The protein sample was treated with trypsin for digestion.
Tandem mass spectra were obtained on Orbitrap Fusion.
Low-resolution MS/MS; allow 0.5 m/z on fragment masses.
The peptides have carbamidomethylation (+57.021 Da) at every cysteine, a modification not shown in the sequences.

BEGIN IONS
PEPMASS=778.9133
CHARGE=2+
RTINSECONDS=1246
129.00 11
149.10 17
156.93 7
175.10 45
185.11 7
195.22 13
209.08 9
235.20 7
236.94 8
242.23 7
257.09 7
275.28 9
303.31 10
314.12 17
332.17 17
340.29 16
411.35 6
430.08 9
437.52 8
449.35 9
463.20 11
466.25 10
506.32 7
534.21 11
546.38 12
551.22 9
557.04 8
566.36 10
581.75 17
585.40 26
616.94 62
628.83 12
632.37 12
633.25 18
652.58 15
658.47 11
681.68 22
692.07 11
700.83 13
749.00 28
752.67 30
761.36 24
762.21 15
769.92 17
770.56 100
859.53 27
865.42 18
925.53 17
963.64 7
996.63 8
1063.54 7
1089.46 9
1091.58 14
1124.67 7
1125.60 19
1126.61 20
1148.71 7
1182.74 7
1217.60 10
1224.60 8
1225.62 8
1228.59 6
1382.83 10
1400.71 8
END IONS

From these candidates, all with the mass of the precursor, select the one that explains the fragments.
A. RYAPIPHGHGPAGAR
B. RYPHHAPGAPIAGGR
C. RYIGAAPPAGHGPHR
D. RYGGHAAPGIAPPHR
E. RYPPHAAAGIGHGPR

Option C: RYIGAAPPAGHGPHR. Matched b and y ions: 8 for A, 8 for B, 16 for C, 7 for D and 9 for E.

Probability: 99%
Marked peaks:
175.10,y1 +R
466.25,y4 +GPH
925.53,y9
463.20,y9^2+
996.63,y10 +A
534.21,y11^2+ +A
1124.67,y12 +G
1400.71,y14 +YI
700.83,y14^2+
632.37,b6
1091.58,b11
546.38,b11^2+
1148.71,b12 +G
1382.83,b14 +PH
156.93,y1-H2O
585.40,y5-H2O
303.31,b2-NH3
1228.59,b13-NH3
129.00,a1
1063.54,a11
449.35,b9^2+ or y4-NH3
769.92,parent-H2O^2+